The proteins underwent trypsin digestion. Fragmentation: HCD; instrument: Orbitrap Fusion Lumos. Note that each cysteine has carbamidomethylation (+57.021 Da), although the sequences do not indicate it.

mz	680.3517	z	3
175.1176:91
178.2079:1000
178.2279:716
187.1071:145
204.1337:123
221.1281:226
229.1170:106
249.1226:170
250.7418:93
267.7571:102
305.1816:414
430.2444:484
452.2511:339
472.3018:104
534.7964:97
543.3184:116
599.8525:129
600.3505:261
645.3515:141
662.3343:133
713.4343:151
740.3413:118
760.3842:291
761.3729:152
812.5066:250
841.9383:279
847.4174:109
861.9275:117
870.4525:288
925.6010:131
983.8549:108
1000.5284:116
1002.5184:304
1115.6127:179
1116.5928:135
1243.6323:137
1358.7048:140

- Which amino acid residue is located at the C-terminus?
  It is arginine (R).

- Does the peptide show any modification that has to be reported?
  Yes. What should be reported: a diglycine remnant of ubiquitin on K11.

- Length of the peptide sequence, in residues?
  Number of residues: 17.

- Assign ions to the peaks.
  1002.5184: y7; 760.3842: y6; 870.4525: y14^2; 841.9383: y13^2; 1115.6127: y8; 645.3515: y5; 1358.7048: y10; 861.9275: y14-NH3^2; 175.1176: y1

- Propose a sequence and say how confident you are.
  ADIGPNLDQLK(+114.04)DDEILR (almost certain, 99%)